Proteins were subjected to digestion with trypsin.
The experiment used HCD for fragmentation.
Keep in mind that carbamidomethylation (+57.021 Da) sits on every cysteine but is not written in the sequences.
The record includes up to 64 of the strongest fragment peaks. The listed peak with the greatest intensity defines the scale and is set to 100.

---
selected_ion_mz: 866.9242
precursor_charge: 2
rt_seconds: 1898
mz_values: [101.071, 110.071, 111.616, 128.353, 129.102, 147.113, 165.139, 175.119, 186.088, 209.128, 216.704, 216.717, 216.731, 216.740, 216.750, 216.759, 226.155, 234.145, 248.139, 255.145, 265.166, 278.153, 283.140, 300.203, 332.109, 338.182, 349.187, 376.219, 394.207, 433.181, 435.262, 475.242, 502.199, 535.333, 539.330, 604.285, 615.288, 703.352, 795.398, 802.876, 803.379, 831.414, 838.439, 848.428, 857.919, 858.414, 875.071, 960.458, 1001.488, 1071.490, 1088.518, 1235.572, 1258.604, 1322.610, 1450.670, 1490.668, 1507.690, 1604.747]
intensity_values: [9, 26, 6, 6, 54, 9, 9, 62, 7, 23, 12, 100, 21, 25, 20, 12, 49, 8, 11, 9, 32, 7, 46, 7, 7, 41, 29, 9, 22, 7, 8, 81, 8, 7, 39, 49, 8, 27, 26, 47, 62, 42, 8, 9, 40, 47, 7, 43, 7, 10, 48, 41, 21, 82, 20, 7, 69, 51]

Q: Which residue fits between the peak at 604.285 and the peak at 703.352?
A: Gap: 99.067 | Match: valine (V) | Residue mass: 99.068

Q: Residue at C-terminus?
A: That is arginine (R).

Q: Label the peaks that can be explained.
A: y1 +R 175.119, y2 +Y 338.182, y3 +H 475.242, y4 +E 604.285, y5 +V 703.352, y6 +Q 831.414, y7 +E 960.458, y8 +Q 1088.518, y9 +F 1235.572, y10 +S 1322.610, y11 +Q 1450.670, y12 +G 1507.690, y13 +P 1604.747, y13^2+ 802.876, b2 +KP 226.155, b11 1258.604, y8-NH3 1071.490, y12-NH3 1490.668, b2-NH3 209.128, b3-H2O 265.166, b4-NH3 394.207, parent-H2O^2+ 857.919, parent-NH3^2+ 858.414, internal GQ 186.088, internal PGQ 283.140, immonium Q 101.071, immonium H 110.071, y13^2+ iso1 803.379

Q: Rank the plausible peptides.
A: KPGQSFQEQVEHYR
Estimated confidence: 0.99

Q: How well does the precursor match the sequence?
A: Error +0.6 ppm vs. calculated m/z 866.9237.

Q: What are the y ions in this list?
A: y1, y2, y3, y4, y5, y6, y7, y8, y9, y10, y11, y12 and y13.